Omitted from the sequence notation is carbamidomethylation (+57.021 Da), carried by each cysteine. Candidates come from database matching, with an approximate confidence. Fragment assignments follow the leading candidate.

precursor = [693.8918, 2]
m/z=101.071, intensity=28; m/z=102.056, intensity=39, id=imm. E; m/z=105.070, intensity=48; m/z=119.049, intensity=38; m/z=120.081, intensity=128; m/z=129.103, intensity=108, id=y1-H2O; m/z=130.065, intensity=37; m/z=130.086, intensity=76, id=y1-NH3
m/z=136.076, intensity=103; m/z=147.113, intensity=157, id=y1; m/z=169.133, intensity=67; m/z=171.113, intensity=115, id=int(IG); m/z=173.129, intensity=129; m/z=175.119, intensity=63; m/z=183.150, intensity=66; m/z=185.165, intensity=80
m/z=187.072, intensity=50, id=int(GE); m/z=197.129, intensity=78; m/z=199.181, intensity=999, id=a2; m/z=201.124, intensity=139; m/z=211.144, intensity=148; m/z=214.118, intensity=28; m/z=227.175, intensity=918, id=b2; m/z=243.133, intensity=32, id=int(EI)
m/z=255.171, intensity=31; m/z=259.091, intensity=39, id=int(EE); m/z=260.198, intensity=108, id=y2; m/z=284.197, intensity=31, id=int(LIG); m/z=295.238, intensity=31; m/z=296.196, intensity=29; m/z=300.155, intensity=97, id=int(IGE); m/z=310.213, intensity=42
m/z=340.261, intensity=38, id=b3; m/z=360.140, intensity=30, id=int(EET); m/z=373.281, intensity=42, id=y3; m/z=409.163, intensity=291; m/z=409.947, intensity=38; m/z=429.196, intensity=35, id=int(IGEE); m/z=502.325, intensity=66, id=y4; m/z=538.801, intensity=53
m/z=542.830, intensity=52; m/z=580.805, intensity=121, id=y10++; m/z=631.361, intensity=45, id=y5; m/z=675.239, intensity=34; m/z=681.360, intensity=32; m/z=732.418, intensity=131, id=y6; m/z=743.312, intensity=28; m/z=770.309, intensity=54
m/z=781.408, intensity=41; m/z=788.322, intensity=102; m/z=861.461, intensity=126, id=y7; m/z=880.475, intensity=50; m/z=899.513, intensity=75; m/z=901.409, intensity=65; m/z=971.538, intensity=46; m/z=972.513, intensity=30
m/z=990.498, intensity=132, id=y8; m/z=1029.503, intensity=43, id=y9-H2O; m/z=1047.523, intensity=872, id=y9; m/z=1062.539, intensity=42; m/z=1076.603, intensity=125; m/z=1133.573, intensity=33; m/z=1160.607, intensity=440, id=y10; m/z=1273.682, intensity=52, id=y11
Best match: LLIGEETEEILK
Match confidence: 0.99
Mods: none
Elemental formula: C62H107N13O22
Calculated mass: 1385.7654 Da
Mass error: +2.7 ppm
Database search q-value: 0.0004
Species: Burkholderia thailandensis

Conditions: Species listed for the study: Homo sapiens and Burkholderia thailandensis. Proteins were subjected to digestion with trypsin. Mass spectrometer used: Q Exactive.